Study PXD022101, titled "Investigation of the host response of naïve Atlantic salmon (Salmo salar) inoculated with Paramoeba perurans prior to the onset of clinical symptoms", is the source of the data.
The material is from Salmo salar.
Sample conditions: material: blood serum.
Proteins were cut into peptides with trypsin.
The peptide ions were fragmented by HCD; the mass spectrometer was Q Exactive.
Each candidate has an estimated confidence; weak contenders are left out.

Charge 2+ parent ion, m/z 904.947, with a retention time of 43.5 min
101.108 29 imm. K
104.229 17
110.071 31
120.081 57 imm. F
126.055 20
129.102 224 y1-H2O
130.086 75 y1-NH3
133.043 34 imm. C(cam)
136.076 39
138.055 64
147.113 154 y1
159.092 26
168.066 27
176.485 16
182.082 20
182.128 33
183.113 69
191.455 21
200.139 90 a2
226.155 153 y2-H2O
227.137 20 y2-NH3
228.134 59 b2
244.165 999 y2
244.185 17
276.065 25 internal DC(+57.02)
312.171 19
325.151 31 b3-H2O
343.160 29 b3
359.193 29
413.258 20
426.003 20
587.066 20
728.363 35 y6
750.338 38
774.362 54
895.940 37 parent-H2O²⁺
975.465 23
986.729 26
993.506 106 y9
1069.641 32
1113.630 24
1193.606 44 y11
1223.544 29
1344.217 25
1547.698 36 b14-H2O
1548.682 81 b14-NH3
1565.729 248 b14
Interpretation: QVDC(+57.02)LSLPPATFVDPK plus a sodium ion in place of a proton (+21.982 Da), site not determined
Reliability: tentative
Other candidates: -
Observed mass: 1807.879 Da